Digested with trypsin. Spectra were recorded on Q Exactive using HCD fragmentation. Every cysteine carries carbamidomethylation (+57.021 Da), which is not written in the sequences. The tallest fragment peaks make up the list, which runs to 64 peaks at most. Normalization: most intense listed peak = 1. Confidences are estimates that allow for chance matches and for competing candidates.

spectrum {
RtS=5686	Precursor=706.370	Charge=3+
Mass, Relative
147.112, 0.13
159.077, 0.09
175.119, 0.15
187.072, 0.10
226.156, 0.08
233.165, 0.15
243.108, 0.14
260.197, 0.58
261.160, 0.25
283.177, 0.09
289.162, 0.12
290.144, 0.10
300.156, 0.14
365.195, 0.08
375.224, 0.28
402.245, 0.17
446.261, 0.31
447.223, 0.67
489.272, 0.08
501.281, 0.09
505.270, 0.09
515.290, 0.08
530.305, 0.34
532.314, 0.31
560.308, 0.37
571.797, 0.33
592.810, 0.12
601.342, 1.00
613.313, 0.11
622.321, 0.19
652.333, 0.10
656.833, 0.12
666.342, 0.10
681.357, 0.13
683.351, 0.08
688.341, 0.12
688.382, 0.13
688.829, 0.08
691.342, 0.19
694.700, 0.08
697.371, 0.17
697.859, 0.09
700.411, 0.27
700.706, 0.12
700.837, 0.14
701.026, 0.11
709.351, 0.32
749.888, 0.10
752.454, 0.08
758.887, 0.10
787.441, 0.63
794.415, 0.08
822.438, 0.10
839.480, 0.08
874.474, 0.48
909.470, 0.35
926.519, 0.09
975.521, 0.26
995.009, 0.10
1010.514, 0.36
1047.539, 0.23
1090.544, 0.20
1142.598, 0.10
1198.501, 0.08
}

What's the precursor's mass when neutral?
2116.088 Da, the result of (m/z minus 1.00728) times 3.

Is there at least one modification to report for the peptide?
No modification to report.

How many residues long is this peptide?
20 residues in total.

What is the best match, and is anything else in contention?
KPGKPMLSSTDTSSVAQLNR
Probability: 99%

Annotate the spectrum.
175.119 [y(1)+ +R], 289.162 [y(2)+ +N], 402.245 [y(3)+ +L], 530.305 [y(4)+ +Q], 601.342 [y(5)+ +A], 700.411 [y(6)+ +V], 787.441 [y(7)+ +S], 874.474 [y(8)+ +S], 975.521 [y(9)+ +T], 1090.544 [y(10)+ +D], 995.009 [y(19)++], 226.156 [b(2)+ +KP], 283.177 [b(3)+ +G], 752.454 [b(7)+], 839.480 [b(8)+ +S], 926.519 [b(9)+ +S], 1142.598 [b(11)+ +TD], 571.797 [b(11)++], 622.321 [b(12)++ +T], 709.351 [b(14)++ +SS], 758.887 [b(15)++ +V], 613.313 [b(12)-H2O++], 656.833 [b(13)-H2O++], 700.837 [b(14)-NH3++], 749.888 [b(15)-H2O++]

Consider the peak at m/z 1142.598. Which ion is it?
The annotation at m/z 1142.598 is b(11)+, which stands for the first 11 residues (KPGKPMLSSTD), charge 1+.